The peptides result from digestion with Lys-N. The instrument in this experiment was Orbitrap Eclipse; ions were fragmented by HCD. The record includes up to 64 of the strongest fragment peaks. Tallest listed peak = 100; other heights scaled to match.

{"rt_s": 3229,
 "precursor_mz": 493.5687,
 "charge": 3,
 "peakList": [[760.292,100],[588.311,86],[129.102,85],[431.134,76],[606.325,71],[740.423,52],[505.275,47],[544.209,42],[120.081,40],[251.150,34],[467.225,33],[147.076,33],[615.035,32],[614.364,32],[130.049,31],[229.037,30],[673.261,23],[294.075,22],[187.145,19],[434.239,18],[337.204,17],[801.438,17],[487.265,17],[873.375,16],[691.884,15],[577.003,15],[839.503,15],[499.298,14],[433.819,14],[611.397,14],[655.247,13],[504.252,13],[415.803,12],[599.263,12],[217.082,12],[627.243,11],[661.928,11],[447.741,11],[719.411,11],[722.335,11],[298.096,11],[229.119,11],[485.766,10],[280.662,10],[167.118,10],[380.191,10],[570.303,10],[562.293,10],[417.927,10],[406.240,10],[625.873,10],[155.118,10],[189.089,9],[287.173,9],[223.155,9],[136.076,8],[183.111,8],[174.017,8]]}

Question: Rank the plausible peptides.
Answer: KGTFATLSELHC[Carbamidomethyl]D
Confidence: 99%

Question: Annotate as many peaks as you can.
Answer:
y2	294.075
y3	431.134
y5	673.261
y6	760.292
y7	873.375
b3	287.173
b4	434.239
b5	505.275
b6	606.325
b7	719.411
y5-H2O	655.247
b5-H2O	487.265
b6-H2O	588.311
int(SE)	217.082
int(LH-CO)	223.155
int(LH)	251.150
int(HC[Carbamidomethyl])	298.096
int(ELH)	380.191
int(SELH)	467.225
immonium F	120.081

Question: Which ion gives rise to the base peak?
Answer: m/z 760.292 is y6: the last 6 residues (SELHCD), charge 1+.

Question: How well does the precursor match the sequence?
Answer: Theoretical m/z 493.5697; mass error -1.9 ppm.

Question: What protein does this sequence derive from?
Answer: Hemoglobin subunit beta (HBB, P68871), residues 83 to 95.

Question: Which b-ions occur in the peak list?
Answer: b3, b4, b5, b6 and b7.